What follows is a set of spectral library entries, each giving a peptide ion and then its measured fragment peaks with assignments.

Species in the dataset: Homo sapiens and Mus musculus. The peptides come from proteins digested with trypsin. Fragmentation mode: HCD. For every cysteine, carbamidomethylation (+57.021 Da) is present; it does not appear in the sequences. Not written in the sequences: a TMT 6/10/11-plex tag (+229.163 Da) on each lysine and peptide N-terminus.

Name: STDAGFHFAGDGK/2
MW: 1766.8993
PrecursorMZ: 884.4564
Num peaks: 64
110.071 11 immonium H
158.137 3
159.133 4
173.150 7
175.119 6
176.159 7
186.153 7
188.159 7
230.144 5
230.170 100 intact tag
248.181 6
255.144 4
257.139 6 int. FH-CO
272.171 34
285.134 11 int. FH
289.207 7 a1
317.202 13 b1
329.237 5
338.161 4
342.155 5 int. GFH
343.253 5
376.276 15 y1
385.196 4
390.255 4 a2
413.192 6 int. AGFH
418.251 7 b2
433.297 98 y2
435.275 3
461.291 6
473.238 5 b7^2
528.217 8
532.269 6
533.276 75 b3
542.245 5
548.324 5 y3
560.262 6
604.311 20 b4
605.343 27 y4
661.334 40 b5
676.381 37 y5
780.407 38 a6
803.373 7
808.400 41 b6
820.438 14
823.448 38 y6
875.449 7 prec-H2O^2
901.471 5
917.462 23 a7
945.459 37 b7
960.507 23 y7
1064.524 8
1092.523 11 b8
1107.586 4
1163.548 7
1164.586 8 y9
1235.624 13 y10
1335.611 18 b11
1538.741 4
1592.771 4
1595.763 3
1609.787 6
1610.770 14
1612.781 11
1613.774 14
Confidence: secure, 99%

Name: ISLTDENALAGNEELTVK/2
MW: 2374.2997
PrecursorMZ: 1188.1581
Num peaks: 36
111.638 3
115.137 3
136.471 4
156.248 5
175.118 7
178.293 11
178.308 6
188.159 6
207.706 5
230.169 100 intact tag
315.258 17 a1
343.253 33 b1
368.245 6
376.275 46 y1
402.297 6
430.284 28 b2
446.233 6
473.328 18
475.343 19 y2
515.375 9 a3
543.364 13 b3
576.390 25 y3
644.415 15 b4
660.342 9
689.478 15 y4
759.442 39 b5
796.173 6
888.489 12 b6
1002.527 35 b7
1073.560 26 b8
1118.623 19 y8
1179.650 16 prec-NH3^2
1256.253 7
1257.684 13 b10
1302.744 8 y10
1557.789 7 b13
Confidence: secure, 99%

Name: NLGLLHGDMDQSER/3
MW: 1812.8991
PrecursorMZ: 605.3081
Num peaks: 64
110.071 98 immonium H
136.075 7
156.077 16
158.092 7 y1-NH3
175.119 34 y1
195.087 10 int. HG
225.098 7
230.170 69 intact tag
243.109 13
248.181 11
308.176 7
310.114 7 int. HGD
322.182 12
323.176 6
344.214 19 b1
345.198 6
376.276 45
386.694 8
387.197 18
433.298 8
457.298 15 b2
458.289 6
468.730 6
475.344 9
491.270 10
492.273 27
505.315 8
514.319 73 b3
519.252 33 y4
525.301 10 b8^2
525.803 13
537.718 19 y9^2
538.219 20 y9^2 iso1
562.348 8
573.826 6
574.319 58
577.360 12
587.380 11
599.409 25 a4
600.405 16
627.404 100 b4
634.283 7 y5
642.378 16
643.369 7
648.339 6 b10^2
648.842 8 b10^2 iso1
649.334 8
664.386 8
685.384 8
712.492 11 a5
735.388 7
736.380 6
740.488 54 b5
755.463 16
765.319 23 y6
826.454 6
854.532 14
880.345 14 y7
937.370 62 y8
1052.594 9
1053.598 9
1055.599 8
1074.428 13 y9
1075.430 16 y9 iso1
Confidence: secure, 99%